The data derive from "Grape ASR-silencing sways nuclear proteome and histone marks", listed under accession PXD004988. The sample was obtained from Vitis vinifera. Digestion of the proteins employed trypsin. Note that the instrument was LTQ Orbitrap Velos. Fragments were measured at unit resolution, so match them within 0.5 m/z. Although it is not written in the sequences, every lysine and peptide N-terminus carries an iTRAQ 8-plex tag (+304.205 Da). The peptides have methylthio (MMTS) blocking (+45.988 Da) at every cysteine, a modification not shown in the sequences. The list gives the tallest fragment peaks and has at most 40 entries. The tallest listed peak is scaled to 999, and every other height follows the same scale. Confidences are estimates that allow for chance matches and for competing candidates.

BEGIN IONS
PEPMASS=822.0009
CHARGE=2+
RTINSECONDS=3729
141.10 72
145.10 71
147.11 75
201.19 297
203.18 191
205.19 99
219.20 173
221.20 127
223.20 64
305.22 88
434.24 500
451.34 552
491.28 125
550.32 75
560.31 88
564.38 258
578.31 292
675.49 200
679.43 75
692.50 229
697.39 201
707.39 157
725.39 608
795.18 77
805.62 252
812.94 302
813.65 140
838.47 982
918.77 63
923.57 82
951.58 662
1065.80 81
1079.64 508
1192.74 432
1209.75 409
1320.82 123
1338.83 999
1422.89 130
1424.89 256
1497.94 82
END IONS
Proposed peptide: EGSFLIQIK
Confidence in the match: high, 99%
Modifications: only the fixed ones
Molecular formula: C62[13C]14H127N17[15N]2O20
Error: -2.6 ppm
Explained intensity: 69%
Backbone bonds with an ion: 8 of 8
Order not shown by the fragments: none
Labelled peaks: b1 (434.24), y1 (451.34), b2 (491.28), a3 (550.32), b3-H2O (560.31), y2 (564.38), b3 (578.31), y3-NH3 (675.49), y3 (692.50), a4 (697.39), b4-H2O (707.39), b4 (725.39), y4 (805.62), parent-H2O^2+ (812.94), b5 (838.47), y5 (918.77), a6 (923.57), b6 (951.58), y6 (1065.80), b7 (1079.64), b8 (1192.74), y8 (1209.75)